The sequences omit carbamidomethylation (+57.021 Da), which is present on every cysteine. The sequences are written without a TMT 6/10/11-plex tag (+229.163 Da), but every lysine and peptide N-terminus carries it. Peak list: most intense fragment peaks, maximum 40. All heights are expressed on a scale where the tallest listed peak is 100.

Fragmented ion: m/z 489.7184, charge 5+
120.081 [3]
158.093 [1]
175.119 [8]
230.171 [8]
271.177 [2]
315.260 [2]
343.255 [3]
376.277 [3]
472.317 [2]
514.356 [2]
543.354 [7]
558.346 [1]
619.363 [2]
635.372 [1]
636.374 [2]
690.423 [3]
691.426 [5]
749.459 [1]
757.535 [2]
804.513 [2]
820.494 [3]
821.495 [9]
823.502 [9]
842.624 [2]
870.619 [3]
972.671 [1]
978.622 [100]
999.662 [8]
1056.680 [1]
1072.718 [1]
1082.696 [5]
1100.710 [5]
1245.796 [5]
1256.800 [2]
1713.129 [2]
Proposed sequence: KIGLETVGVKINEK
ID confidence: confident, 99%
Other contenders: none
Molecular formula: C100[13C]16H202N22[15N]4O29
Calculated mass: 2443.5549 Da
Explained intensity: 22%
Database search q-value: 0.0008
Precursor neutral mass: 2443.556 Da
Peak annotations:
230.171: cleaved tag
376.277: y1
619.363: y3
757.535: b3
842.624: a4
870.619: b4
999.662: b5
1072.718: a6
1082.696: b6-H2O
1100.710: b6
1245.796: y7
1256.800: b8
1713.129: b10

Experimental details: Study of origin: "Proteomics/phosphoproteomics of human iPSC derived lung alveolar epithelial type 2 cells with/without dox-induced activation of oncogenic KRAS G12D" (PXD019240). The sample material stems from Homo sapiens. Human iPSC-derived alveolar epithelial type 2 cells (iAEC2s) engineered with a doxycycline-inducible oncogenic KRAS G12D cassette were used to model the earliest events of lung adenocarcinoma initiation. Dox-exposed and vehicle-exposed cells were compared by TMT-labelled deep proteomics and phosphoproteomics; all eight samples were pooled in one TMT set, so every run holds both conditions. Sample conditions: strain: iPSC line with NKX2-1 GFP and SFTPC tdTomato reporters; material: iPSC-derived alveolar epithelial type 2 cells; genotype: doxycycline-inducible KRAS G12D in AAVS1; extract: whole proteome; tmt mix: doxycycline vs vehicle. The peptides result from digestion with trypsin. Mass spectrometer used: Q Exactive HF-X. Fragment peaks have been charge-reduced to 1+ wherever their charge could be determined.